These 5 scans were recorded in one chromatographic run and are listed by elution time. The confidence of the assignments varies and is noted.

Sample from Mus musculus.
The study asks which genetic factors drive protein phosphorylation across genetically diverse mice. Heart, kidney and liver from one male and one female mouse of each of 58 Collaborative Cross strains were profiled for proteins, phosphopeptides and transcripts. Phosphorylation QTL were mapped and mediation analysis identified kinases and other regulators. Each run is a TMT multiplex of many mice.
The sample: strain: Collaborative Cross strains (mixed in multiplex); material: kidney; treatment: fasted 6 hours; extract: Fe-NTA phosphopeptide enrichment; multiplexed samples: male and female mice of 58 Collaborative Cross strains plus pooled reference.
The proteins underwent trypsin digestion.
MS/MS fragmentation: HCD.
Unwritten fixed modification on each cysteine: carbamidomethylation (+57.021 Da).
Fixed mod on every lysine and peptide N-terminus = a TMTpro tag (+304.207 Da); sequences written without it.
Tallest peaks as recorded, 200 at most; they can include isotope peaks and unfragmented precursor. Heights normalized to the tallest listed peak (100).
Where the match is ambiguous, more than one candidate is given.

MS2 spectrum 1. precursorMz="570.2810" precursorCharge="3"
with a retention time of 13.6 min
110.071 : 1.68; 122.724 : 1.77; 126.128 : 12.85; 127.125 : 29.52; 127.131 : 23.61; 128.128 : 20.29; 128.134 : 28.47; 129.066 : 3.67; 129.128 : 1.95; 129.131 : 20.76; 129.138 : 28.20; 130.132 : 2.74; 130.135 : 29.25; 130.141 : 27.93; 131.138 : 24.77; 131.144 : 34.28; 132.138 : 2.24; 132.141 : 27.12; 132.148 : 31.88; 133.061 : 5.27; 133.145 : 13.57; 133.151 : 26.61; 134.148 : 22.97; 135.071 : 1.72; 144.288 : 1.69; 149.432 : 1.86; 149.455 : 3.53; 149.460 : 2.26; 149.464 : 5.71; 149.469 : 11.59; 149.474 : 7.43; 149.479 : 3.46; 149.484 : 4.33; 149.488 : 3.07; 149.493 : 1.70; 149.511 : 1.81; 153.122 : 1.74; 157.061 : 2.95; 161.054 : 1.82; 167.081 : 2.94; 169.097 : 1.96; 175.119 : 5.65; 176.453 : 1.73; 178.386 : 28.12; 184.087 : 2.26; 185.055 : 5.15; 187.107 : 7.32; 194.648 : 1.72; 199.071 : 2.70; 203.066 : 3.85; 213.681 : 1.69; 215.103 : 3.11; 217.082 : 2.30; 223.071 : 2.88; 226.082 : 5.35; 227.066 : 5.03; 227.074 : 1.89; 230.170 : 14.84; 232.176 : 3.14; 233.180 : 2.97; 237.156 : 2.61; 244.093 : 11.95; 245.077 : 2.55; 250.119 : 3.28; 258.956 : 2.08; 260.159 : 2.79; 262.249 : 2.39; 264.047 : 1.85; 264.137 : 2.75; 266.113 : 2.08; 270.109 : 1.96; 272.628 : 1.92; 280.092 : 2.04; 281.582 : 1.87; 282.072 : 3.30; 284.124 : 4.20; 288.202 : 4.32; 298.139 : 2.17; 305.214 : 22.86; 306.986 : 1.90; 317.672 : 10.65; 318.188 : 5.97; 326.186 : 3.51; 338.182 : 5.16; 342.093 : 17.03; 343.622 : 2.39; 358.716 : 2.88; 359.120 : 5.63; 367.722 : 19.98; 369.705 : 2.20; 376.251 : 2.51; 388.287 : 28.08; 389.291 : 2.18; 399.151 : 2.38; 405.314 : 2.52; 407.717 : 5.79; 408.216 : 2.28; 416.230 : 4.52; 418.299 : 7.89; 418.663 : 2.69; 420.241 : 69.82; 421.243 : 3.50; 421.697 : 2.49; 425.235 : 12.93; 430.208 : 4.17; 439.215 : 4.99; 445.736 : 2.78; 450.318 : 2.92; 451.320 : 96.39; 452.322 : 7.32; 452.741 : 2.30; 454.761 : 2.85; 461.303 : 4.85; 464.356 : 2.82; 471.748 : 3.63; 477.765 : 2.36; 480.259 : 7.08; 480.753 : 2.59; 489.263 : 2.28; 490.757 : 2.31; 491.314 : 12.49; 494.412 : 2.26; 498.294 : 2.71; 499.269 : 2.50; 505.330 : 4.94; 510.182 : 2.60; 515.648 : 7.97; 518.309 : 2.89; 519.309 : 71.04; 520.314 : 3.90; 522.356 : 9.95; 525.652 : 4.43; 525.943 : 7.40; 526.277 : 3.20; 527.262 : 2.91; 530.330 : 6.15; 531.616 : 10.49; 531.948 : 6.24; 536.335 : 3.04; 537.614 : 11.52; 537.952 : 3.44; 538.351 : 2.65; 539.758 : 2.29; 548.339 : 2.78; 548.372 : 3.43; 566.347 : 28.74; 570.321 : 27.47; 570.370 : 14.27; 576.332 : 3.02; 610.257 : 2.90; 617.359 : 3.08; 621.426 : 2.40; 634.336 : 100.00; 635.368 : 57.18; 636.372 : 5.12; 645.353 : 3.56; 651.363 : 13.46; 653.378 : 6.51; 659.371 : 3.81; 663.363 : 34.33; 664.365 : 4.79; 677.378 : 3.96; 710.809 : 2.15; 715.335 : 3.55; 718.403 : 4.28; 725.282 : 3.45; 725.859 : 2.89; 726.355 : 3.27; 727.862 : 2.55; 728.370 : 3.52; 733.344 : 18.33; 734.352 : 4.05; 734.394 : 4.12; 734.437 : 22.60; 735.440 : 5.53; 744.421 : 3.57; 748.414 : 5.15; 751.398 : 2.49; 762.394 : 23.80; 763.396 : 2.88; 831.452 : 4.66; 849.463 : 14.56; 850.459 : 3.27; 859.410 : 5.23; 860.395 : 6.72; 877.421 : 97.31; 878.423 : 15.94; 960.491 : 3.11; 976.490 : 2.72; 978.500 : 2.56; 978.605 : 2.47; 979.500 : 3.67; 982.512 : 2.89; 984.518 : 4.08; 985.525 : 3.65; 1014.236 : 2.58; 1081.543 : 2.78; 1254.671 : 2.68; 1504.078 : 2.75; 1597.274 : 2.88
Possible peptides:
* DVDQDVS[+79.9663]DK - 99%
Modifications: phosphorylation on S7 | Backbone bonds with an ion: 8 of 8 | Protein match: 17S U2 SnRNP complex component HTATSF1 (Htatsf1, Q8BGC0) | Position in protein: 572-580 | Precursor neutral mass: 1707.821 Da
Annotation:
  126.128 tag reporter
  127.125 tag reporter
  127.131 tag reporter
  128.128 tag reporter
  128.134 tag reporter
  129.128 tag reporter
  129.131 tag reporter
  129.138 tag reporter
  130.132 tag reporter
  130.135 tag reporter
  130.141 tag reporter
  131.138 tag reporter
  131.144 tag reporter
  132.138 tag reporter
  132.141 tag reporter
  132.148 tag reporter
  133.145 tag reporter
  133.151 tag reporter
  134.148 tag reporter
  187.107 int(VD-CO)
  215.103 int(VD)
  244.093 int(DQ)
  305.214 intact tag
  318.188 y3-H3PO4^2
  359.120 int(DQD)
  367.722 y4-H3PO4^2
  420.241 b1
  421.243 b1 iso1
  425.235 y5-H3PO4^2
  451.320 y1
  452.322 y1 iso1
  489.263 y6-H3PO4^2
  491.314 a2
  519.309 b2
  520.314 b2 iso1
  548.339 y2-H2O
  566.347 y2
  634.336 b3
  635.368 y3-H3PO4
  636.372 y3-H3PO4 iso1
  715.335 y3-H2O
  733.344 y3
  734.352 y3 iso1
  734.394 a4
  734.437 y4-H3PO4
  735.440 y4-H3PO4 iso1
  762.394 b4
  763.396 b4 iso1
  849.463 y5-H3PO4
  850.459 y5-H3PO4 iso1
  859.410 b5-H2O
  860.395 b5-NH3
  877.421 b5
  878.423 b5 iso1
  976.490 b6

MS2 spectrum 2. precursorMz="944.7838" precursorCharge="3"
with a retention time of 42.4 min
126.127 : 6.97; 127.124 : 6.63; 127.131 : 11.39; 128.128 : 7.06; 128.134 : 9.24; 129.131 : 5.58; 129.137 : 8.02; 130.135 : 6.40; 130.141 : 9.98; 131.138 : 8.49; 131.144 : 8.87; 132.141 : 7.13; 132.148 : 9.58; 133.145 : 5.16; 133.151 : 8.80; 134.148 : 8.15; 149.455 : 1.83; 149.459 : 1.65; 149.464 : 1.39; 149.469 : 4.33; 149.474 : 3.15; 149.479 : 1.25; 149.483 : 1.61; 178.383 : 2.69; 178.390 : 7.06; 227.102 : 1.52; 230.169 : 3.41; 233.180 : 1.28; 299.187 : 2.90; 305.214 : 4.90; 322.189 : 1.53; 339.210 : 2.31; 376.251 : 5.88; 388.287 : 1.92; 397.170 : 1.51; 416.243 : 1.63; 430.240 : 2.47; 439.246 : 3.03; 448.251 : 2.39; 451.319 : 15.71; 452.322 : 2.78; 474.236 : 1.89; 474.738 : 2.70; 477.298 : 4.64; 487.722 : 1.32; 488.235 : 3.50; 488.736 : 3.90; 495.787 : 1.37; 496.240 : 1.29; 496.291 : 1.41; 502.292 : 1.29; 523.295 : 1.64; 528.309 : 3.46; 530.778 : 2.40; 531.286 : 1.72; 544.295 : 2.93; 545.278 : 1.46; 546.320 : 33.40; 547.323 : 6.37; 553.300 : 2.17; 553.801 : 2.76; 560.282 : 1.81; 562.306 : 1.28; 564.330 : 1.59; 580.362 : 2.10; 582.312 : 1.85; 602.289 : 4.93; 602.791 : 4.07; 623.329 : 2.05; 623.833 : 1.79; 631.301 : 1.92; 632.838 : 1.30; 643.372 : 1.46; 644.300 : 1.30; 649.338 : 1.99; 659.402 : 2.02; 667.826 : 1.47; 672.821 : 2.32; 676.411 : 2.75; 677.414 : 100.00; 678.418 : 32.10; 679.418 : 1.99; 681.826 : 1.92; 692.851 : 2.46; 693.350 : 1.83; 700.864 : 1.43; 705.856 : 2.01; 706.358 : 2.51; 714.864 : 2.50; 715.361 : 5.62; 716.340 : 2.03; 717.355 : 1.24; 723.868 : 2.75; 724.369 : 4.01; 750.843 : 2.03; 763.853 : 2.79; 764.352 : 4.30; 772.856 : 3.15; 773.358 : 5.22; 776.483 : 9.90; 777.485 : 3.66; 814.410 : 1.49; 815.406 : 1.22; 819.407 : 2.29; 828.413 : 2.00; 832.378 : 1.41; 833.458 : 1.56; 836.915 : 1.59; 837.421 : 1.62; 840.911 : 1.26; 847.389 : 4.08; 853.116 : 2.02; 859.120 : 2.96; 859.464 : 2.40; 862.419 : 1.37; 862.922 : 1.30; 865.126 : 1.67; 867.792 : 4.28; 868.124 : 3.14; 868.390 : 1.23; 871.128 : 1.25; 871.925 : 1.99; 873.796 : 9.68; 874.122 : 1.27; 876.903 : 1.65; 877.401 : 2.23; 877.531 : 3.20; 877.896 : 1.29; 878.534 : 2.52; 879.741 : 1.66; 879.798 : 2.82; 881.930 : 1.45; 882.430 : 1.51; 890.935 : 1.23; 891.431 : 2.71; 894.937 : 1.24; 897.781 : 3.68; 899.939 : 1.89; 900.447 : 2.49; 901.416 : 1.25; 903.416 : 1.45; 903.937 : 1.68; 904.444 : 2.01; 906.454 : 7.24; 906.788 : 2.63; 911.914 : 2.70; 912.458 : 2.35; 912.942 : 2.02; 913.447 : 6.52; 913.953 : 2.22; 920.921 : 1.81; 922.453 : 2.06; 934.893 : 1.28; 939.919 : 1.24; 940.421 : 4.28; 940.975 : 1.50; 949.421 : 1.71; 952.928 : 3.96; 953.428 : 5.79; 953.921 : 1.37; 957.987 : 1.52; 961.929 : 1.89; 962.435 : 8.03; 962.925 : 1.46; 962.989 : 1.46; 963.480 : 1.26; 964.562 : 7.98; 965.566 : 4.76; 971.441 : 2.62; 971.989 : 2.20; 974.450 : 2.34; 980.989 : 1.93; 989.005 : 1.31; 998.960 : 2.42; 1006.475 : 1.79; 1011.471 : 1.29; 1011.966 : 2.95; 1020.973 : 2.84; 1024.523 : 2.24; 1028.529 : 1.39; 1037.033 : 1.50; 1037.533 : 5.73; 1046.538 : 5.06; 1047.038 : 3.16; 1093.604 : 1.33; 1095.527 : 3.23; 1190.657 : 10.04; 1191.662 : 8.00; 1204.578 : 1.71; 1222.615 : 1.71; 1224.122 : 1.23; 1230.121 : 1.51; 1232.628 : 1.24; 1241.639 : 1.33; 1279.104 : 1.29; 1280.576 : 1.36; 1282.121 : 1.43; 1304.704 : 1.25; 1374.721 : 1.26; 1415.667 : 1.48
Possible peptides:
* ATS[+79.9663]PPHLDGTS[+79.9663]NPESTVPEK - 65%
* ATS[+79.9663]PPHLDGT[+79.9663]SNPESTVPEK - 30%
Positional isomers that this scan does not fully resolve.
Protein match: Protein PML (Pml, Q60953) | Position in protein: 526-545 | Precursor neutral mass: 2831.330 Da
Annotation, taking the likeliest candidate:
  126.127 tag reporter
  127.124 tag reporter
  127.131 tag reporter
  128.128 tag reporter
  128.134 tag reporter
  129.131 tag reporter
  129.137 tag reporter
  130.135 tag reporter
  130.141 tag reporter
  131.138 tag reporter
  131.144 tag reporter
  132.141 tag reporter
  132.148 tag reporter
  133.145 tag reporter
  133.151 tag reporter
  134.148 tag reporter
  227.102 int(PE)
  305.214 intact tag
  339.210 y3^2
  376.251 b1
  439.246 b6-H3PO4^2
  451.319 y1
  452.322 y1 iso1
  477.298 b2
  488.235 b6^2
  488.736 b6^2 iso1
  495.787 b7-H3PO4^2
  496.291 b7-H3PO4^2 iso1
  546.320 b3-H3PO4
  547.323 b3-H3PO4 iso1
  553.300 b8-H3PO4^2
  553.801 b8-H3PO4^2 iso1
  560.282 int(PPHLD)
  580.362 y2
  602.289 b8^2
  602.791 b8^2 iso1
  643.372 b4-H3PO4
  644.300 b3
  659.402 y3-H2O
  677.414 y3
  678.418 y3 iso1
  679.418 y3 iso2
  772.856 b12-H3PO4^2
  773.358 b12-H3PO4^2 iso1
  776.483 y4
  777.485 y4 iso1
  877.531 y5
  878.534 y5 iso1
  920.921 y14-NH3^2
  934.893 b14^2
  964.562 y6
  965.566 y6 iso1
  1093.604 y7
  1190.657 y8
  1191.662 y8 iso1
  1304.704 y9

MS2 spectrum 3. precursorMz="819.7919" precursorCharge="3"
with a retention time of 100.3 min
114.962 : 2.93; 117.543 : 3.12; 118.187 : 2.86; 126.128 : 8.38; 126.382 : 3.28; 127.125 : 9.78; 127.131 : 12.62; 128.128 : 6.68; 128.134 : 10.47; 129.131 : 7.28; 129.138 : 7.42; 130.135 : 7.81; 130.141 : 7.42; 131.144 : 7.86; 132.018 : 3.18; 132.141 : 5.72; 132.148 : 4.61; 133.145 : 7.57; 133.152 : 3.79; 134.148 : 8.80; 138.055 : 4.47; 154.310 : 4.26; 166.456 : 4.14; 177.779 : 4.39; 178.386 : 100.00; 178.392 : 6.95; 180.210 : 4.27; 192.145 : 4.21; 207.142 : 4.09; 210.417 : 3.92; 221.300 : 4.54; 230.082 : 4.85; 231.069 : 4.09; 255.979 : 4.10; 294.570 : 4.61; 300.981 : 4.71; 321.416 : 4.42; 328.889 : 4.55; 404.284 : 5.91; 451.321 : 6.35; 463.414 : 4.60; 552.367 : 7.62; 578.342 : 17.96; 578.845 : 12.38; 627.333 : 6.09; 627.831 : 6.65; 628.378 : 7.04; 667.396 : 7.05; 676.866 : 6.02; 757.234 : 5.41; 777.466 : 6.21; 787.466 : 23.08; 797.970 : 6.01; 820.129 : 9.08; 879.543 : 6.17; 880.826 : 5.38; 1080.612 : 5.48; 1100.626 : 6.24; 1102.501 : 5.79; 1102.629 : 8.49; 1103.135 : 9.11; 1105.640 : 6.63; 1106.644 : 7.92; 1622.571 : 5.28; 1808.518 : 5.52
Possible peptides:
* VGRLS[+79.9663]LQDVPELVDTK - 90%
Modifications: phosphorylation on S5 | Backbone bonds with an ion: 7 of 15 | Protein match: Refilin-B (Rflnb, Q5SVD0) | Position in protein: 2-17 | Precursor neutral mass: 2456.354 Da
Annotation:
  126.128 tag reporter
  127.125 tag reporter
  127.131 tag reporter
  128.128 tag reporter
  128.134 tag reporter
  129.131 tag reporter
  129.138 tag reporter
  130.135 tag reporter
  130.141 tag reporter
  131.144 tag reporter
  132.141 tag reporter
  132.148 tag reporter
  133.145 tag reporter
  133.152 tag reporter
  134.148 tag reporter
  404.284 b1
  451.321 y1
  552.367 y2
  578.342 b8-H3PO4^2
  578.845 b8-H3PO4^2 iso1
  627.333 b8^2
  627.831 b8^2 iso1
  667.396 y3
  676.866 b9^2
  879.543 y5
  1105.640 y7
  1106.644 y7 iso1

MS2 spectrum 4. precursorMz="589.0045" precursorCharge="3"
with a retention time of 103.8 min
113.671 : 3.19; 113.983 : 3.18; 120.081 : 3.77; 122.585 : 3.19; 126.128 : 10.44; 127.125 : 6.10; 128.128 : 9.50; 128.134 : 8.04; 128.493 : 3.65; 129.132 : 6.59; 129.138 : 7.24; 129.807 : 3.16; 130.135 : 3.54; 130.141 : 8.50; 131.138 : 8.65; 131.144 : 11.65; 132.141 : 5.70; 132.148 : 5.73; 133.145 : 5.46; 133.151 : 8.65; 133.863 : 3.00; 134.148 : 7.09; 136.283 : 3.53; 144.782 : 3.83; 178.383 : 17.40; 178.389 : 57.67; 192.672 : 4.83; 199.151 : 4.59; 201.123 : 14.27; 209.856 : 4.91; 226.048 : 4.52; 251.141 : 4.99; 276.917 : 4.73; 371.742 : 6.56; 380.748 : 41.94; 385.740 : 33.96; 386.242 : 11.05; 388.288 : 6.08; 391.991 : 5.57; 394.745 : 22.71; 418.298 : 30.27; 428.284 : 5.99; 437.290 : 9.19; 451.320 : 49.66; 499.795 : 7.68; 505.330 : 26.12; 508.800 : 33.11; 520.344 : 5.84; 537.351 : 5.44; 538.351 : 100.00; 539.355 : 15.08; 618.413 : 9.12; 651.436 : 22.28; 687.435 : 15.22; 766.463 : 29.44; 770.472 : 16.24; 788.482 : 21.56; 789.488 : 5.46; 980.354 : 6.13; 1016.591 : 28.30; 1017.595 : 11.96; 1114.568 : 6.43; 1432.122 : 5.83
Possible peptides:
* ISLS[+79.9663]TLDLSK - 85%
* ISLST[+79.9663]LDLSK - 15%
Positional isomers that this scan does not fully resolve.
Modifications: phosphorylation on S4 | Backbone bonds with an ion: 7 of 9 | Protein match: Ubiquinone biosynthesis protein COQ4 homolog, mitochondrial (Coq4, Q8BGB8) | Position in protein: 106-115 | Precursor neutral mass: 1763.992 Da
Annotation, taking the likeliest candidate:
  126.128 tag reporter
  127.125 tag reporter
  128.128 tag reporter
  128.134 tag reporter
  129.132 tag reporter
  129.138 tag reporter
  130.135 tag reporter
  130.141 tag reporter
  131.138 tag reporter
  131.144 tag reporter
  132.141 tag reporter
  132.148 tag reporter
  133.145 tag reporter
  133.151 tag reporter
  134.148 tag reporter
  201.123 int(SL)
  418.298 b1
  451.320 y1
  505.330 b2
  520.344 y2-H2O
  538.351 y2
  539.355 y2 iso1
  618.413 b3
  651.436 y3
  687.435 b4-H3PO4
  766.463 y4
  788.482 b5-H3PO4
  789.488 b5-H3PO4 iso1
  1016.591 b7-H3PO4
  1017.595 b7-H3PO4 iso1
  1114.568 b7

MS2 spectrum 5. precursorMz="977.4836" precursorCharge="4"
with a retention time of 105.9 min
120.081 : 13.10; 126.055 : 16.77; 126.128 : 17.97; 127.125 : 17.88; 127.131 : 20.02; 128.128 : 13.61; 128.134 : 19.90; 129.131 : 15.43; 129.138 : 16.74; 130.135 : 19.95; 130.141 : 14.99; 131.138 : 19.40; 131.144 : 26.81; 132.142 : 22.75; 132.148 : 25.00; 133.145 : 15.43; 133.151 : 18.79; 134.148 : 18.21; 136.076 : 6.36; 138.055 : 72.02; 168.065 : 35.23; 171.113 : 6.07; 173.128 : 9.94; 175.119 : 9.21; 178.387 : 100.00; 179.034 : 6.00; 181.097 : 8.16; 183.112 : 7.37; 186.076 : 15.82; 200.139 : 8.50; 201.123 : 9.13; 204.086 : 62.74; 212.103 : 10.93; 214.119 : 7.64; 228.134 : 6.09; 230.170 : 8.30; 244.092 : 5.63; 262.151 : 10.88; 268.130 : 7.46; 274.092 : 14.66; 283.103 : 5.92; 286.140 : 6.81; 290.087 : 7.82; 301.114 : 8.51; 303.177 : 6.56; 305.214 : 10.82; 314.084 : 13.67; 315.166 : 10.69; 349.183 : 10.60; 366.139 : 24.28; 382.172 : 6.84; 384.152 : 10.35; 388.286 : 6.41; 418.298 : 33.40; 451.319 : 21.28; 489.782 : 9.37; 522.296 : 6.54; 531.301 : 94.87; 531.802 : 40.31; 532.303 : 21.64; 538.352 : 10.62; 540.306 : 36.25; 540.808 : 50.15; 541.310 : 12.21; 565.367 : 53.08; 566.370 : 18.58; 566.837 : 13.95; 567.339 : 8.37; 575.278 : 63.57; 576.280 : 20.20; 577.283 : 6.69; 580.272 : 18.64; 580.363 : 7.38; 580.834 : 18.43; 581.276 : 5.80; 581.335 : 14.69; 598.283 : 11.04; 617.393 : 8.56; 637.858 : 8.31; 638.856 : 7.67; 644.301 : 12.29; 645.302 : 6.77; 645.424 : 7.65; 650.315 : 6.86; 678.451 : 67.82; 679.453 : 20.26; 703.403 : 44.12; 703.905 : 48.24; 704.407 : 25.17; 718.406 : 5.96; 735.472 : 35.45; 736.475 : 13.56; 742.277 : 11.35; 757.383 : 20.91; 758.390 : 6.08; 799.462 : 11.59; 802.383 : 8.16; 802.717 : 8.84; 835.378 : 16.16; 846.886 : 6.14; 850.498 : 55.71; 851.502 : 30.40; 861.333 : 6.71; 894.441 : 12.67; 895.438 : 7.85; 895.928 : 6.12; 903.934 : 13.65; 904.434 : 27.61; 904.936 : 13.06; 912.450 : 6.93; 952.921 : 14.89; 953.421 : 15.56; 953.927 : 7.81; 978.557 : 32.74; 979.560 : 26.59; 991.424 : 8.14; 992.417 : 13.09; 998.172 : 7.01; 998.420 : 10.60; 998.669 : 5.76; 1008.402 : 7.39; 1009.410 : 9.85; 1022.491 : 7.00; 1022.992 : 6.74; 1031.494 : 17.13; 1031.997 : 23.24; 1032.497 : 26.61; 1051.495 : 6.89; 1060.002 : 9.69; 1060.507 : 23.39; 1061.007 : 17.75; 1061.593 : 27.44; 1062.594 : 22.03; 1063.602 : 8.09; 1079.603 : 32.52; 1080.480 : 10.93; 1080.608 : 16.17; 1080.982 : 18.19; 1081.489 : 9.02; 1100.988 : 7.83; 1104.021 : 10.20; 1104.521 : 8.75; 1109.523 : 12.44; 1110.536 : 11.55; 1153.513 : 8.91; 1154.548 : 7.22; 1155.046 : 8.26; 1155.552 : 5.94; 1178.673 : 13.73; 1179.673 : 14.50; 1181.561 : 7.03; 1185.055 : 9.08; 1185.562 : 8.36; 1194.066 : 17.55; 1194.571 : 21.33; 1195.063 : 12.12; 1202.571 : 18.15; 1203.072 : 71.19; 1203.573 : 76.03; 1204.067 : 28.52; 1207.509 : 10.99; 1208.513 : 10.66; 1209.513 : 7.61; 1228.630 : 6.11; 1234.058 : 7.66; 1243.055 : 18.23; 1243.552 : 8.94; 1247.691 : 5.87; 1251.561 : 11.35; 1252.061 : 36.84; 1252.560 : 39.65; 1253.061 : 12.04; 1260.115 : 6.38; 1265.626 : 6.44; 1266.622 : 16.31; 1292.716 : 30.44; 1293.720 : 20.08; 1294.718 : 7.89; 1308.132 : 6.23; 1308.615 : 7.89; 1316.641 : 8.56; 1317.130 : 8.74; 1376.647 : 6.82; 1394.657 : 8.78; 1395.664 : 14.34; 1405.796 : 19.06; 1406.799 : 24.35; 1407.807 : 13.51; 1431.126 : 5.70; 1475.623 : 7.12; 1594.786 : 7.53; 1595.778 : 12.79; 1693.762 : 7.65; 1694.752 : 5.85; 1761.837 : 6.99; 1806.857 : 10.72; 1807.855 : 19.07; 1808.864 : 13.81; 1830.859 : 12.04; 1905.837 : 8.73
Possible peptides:
* LFLGDQTVNLPTSGPGTPDSIEGVSQHLS[+79.9663]PESSR - 99%
Modifications: phosphorylation on S29 | Backbone bonds with an ion: 19 of 33 | Protein match: Bridge-like lipid transfer protein family member 1 (Bltp1, A2AAE1) | Position in protein: 4280-4313 | Precursor neutral mass: 3905.905 Da
Annotation:
  120.081 immonium F
  126.128 tag reporter
  127.125 tag reporter
  127.131 tag reporter
  128.128 tag reporter
  128.134 tag reporter
  129.131 tag reporter
  129.138 tag reporter
  130.135 tag reporter
  130.141 tag reporter
  131.138 tag reporter
  131.144 tag reporter
  132.142 tag reporter
  132.148 tag reporter
  133.145 tag reporter
  133.151 tag reporter
  134.148 tag reporter
  171.113 int(LG)
  173.128 int(TV-CO)
  175.119 y1
  183.112 int(TV-H2O)
  200.139 int(NL-CO)
  201.123 int(TV)
  212.103 int(GPG)
  214.119 int(VN)
  228.134 int(NL)
  244.092 int(DQ)
  262.151 y2
  286.140 int(LGD)
  301.114 int(GDQ)
  305.214 intact tag
  315.166 int(TVN)
  349.183 y3
  418.298 b1
  565.367 b2
  566.370 b2 iso1
  575.278 y5
  576.280 y5 iso1
  577.283 y5 iso2
  644.301 y6-H3PO4
  645.302 y6-H3PO4 iso1
  678.451 b3
  679.453 b3 iso1
  735.472 b4
  736.475 b4 iso1
  742.277 y6
  757.383 y7-H3PO4
  758.390 y7-H3PO4 iso1
  846.886 y15^2
  850.498 b5
  851.502 b5 iso1
  894.441 y8-H3PO4
  895.438 y8-H3PO4 iso1
  903.934 y17-H3PO4^2
  904.434 y17-H3PO4^2 iso1
  904.936 y17-H3PO4^2 iso2
  952.921 y17^2
  953.421 y17^2 iso1
  953.927 y17^2 iso2
  992.417 y8
  1031.494 y20-H3PO4^2
  1031.997 y20-H3PO4^2 iso1
  1032.497 y20-H3PO4^2 iso2
  1060.002 y21-H3PO4^2
  1060.507 y21-H3PO4^2 iso1
  1061.007 y21-H3PO4^2 iso2
  1061.593 b7-H2O
  1062.594 b7-H2O iso1
  1063.602 b7-H2O iso2
  1079.603 b7
  1080.480 y20^2
  1080.608 b7 iso1
  1080.982 y20^2 iso1
  1081.489 y20^2 iso2
  1109.523 y10-H3PO4
  1110.536 y10-H3PO4 iso1
  1178.673 b8
  1179.673 b8 iso1
  1202.571 y24-H3PO4^2
  1207.509 y10
  1208.513 y10 iso1
  1209.513 y10 iso2
  1243.055 y24-NH3^2
  1243.552 y24-NH3^2 iso1
  1251.561 y24^2
  1265.626 y12-H3PO4
  1292.716 b9
  1293.720 b9 iso1
  1294.718 b9 iso2
  1394.657 y13-H3PO4
  1395.664 y13-H3PO4 iso1
  1405.796 b10
  1406.799 b10 iso1
  1407.807 b10 iso2
  1475.623 y13-NH3
  1594.786 y15-H3PO4
  1595.778 y15-H3PO4 iso1
  1806.857 y17-H3PO4
  1807.855 y17-H3PO4 iso1
  1808.864 y17-H3PO4 iso2